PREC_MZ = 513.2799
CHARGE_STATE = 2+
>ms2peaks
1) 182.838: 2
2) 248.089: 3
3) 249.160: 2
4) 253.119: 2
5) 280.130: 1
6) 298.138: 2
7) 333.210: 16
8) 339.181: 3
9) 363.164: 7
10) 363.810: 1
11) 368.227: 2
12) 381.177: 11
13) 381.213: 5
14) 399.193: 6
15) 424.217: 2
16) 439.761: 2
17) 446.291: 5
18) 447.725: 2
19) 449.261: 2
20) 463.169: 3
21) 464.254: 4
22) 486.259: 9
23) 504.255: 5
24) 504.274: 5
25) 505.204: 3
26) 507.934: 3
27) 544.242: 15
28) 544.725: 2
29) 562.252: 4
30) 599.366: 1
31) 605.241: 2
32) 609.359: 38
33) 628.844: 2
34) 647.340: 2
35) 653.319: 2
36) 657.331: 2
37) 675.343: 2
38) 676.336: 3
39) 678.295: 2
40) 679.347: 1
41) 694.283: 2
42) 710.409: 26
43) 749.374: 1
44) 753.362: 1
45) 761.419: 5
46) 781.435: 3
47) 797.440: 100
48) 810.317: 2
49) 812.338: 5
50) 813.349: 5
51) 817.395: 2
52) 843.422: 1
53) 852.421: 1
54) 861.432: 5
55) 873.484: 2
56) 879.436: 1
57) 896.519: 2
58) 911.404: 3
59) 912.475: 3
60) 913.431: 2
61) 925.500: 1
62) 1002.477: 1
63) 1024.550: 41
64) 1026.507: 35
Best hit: EVSTYIK(cm)K 75% or something unlisted 25%
Measured neutral mass: 1024.545 Da
Peak labels:
298.138,b3-H2O
333.210,y2
399.193,b4-H2O
439.761,y7-H2O^2+
446.291,y3
504.274,precursor-H2O^2+
562.252,b5-H2O
609.359,y4
675.343,b6-H2O
710.409,y5
797.440,y6
861.432,b7-H2O
879.436,b7
896.519,y7

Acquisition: Taxon: Mus musculus. Conditions of this sample: material: kidney. Digestion: trypsin. Source instrument: timsTOF Pro. The peak lists were processed by MaxQuant, which moves fragments of known charge to their 1+ m/z.